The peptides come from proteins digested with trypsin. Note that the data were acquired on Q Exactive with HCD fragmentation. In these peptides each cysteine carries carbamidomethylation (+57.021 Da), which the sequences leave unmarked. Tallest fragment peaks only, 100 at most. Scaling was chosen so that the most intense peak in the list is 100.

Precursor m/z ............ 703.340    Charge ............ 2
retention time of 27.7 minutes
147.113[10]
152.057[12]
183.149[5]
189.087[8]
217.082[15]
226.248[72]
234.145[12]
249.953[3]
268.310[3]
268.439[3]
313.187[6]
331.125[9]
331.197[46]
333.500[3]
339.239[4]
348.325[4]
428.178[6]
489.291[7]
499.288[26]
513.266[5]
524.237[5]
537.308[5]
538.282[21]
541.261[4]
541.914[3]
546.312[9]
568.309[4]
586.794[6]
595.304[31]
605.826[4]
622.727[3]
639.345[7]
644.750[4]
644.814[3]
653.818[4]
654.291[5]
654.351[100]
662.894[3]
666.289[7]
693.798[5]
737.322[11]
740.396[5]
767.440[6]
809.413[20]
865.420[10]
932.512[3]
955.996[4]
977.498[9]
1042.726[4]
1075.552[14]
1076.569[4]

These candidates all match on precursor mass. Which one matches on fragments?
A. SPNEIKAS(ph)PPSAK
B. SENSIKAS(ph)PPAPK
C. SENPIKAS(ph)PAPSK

C; SENPIKAS(ph)PAPSK. Number of matched b and y ions: 8 for A, 6 for B and 15 for C.

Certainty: near certain, 99%
Ion assignments:
- prec-H3PO4++, 654.351
- y3+, 331.197
- y11++, 595.304
- y5+, 499.288
- y10++, 538.282
- b8-H3PO4+, 809.413
- b2+, 217.082
- y10+, 1075.552
- y2+, 234.145
- y7+, 737.322
- y1+, 147.113
- y8+, 865.420
- b10-H3PO4+, 977.498
- b3+, 331.125
- y11-H3PO4++, 546.312
- a2+, 189.087
- y7-H3PO4+, 639.345
- y10-H3PO4++, 489.291
- y6+, 666.289
- y3-H2O+, 313.187
- y11-NH3++, 586.794
- b4+, 428.178
- y8-H3PO4+, 767.440
- b5-NH3+, 524.237
- b7+, 740.396
- a5+, 513.266
- y6-H3PO4+, 568.309
- internal PIK, 339.239
- b5+, 541.261